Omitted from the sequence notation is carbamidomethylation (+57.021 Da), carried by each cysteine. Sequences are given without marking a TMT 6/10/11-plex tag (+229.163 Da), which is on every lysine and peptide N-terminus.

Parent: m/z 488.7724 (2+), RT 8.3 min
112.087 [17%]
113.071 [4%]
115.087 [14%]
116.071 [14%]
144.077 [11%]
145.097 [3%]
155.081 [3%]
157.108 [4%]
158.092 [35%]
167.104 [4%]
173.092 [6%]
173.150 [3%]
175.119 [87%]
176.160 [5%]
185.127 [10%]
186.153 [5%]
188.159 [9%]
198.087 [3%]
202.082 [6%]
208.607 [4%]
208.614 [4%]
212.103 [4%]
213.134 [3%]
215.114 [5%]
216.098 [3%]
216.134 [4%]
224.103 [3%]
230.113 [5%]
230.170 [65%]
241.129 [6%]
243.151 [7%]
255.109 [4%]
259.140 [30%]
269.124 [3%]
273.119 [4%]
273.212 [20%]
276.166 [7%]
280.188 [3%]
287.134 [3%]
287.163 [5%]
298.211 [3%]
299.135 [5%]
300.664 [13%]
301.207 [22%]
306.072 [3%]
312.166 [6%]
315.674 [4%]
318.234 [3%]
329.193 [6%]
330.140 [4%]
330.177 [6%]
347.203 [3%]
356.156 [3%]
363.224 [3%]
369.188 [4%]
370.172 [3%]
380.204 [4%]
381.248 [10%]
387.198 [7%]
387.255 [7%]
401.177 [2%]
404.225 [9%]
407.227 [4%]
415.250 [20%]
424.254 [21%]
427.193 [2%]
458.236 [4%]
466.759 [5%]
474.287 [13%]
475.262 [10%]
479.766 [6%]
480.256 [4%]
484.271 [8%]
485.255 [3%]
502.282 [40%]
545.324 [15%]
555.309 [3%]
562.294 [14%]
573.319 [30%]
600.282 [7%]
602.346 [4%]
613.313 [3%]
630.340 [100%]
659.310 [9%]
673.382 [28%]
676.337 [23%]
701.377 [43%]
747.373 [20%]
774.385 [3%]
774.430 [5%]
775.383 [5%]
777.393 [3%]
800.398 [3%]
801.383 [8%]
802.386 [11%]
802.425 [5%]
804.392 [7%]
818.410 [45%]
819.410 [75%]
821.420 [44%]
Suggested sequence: ANSAGATR (99%)
Mass error: +0.2 ppm
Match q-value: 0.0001
From protein: Gelsolin (GSN, P06396)
Protein positions: 570-577
Taxon: Homo sapiens
Observed mass: 975.530 Da
Order taken from the database: none
Fragment assignments: 175.119 -> y1 | 276.166 -> y2 | 347.203 -> y3 | 404.225 -> y4 | 475.262 -> y5 | 562.294 -> y6 | 676.337 -> y7 | 301.207 -> b1 | 415.250 -> b2 | 502.282 -> b3 | 573.319 -> b4 | 630.340 -> b5 | 701.377 -> b6 | 802.425 -> b7 | 157.108 -> y1-H2O | 158.092 -> y1-NH3 | 259.140 -> y2-NH3 | 329.193 -> y3-H2O | 330.177 -> y3-NH3 | 387.198 -> y4-NH3 | 458.236 -> y5-NH3 | 659.310 -> y7-NH3 | 484.271 -> b3-H2O | 485.255 -> b3-NH3 | 555.309 -> b4-H2O | 613.313 -> b5-NH3 | 273.212 -> a1 | 387.255 -> a2 | 474.287 -> a3 | 545.324 -> a4 | 602.346 -> a5 | 673.382 -> a6 | 774.430 -> a7 | 479.766 -> parent-H2O++ | 480.256 -> parent-NH3++ | 145.097 -> internal AT-CO | 155.081 -> internal AT-H2O | 173.092 -> internal AT | 198.087 -> internal SAG-H2O | 202.082 -> internal NS | 212.103 -> internal GAT-H2O | 216.098 -> internal SAG | 230.113 -> internal GAT | 255.109 -> internal NSA-H2O | 273.119 -> internal NSA | 287.134 -> internal SAGA | 330.140 -> internal NSAG | 112.087 -> imm. R-NH3 | 230.170 -> tag ion

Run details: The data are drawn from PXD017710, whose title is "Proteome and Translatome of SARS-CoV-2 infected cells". This sample is of Homo sapiens origin. Conditions of this sample: run type: fraction series; material: cells; fraction: 1. Digest: trypsin. Instrument: Q Exactive HF (fragmentation by HCD).